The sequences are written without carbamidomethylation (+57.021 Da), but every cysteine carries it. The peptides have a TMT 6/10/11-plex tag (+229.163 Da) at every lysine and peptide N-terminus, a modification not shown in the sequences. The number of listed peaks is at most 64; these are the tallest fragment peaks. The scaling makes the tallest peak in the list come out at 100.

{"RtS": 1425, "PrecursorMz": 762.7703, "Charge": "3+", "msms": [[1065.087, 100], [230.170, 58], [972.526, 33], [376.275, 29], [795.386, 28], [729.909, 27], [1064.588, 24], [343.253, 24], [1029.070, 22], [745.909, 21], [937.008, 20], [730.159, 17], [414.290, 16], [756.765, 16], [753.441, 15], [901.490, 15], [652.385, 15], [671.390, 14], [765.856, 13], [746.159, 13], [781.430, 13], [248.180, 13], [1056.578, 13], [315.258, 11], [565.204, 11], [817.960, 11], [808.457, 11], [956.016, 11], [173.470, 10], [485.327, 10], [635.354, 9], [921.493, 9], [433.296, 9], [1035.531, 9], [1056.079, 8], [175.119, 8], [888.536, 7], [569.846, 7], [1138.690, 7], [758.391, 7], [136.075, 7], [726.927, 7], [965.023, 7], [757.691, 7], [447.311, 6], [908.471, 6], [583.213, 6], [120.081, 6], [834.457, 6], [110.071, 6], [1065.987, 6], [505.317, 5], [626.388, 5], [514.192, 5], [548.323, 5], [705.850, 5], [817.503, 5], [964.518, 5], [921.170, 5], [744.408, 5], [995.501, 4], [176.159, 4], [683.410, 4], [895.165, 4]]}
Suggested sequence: LAAGEYSNIKEFEK (prob. 0.99)
Modifications: only the fixed ones; Calculated monoisotopic mass: 2285.2876 Da; Bonds covered: 12 of 13; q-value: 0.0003; Residues whose order the peaks leave open: G4-E5
What each peak is:
  120.08 imm F
  136.08 imm Y
  230.17 intact tag
  315.26 a(1)
  343.25 b(1)
  376.28 y(1)
  414.29 b(2)
  485.33 b(3)
  505.32 y(2)
  569.85 y(5)^2
  626.39 y(6)^2
  635.35 y(3)-17
  652.39 y(3)
  671.39 b(5)
  683.41 y(7)^2
  726.93 y(8)^2
  753.44 b(10)^2
  756.77 prec-18^3
  781.43 y(4)
  808.46 y(9)^2
  817.96 b(11)^2
  834.46 b(6)
  901.49 y(11)^2
  921.49 b(7)
  937.01 y(12)^2
  956.02 b(13)^2
  972.53 y(13)^2
  1035.53 b(8)
  1138.69 y(5)

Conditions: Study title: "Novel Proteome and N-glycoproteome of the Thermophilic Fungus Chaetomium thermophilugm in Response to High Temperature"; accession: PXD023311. This sample is of Thermochaetoides thermophila origin. Experimental condition: strain: CGMCC 3.17990; material: mycelium; medium: CCM medium; time: 3 days growth; temperature: 30, 50 and 55 °C mixed in one TMT set; fraction: 4. The digest was prepared with trypsin. Note that the data were acquired on Q Exactive Plus with HCD fragmentation.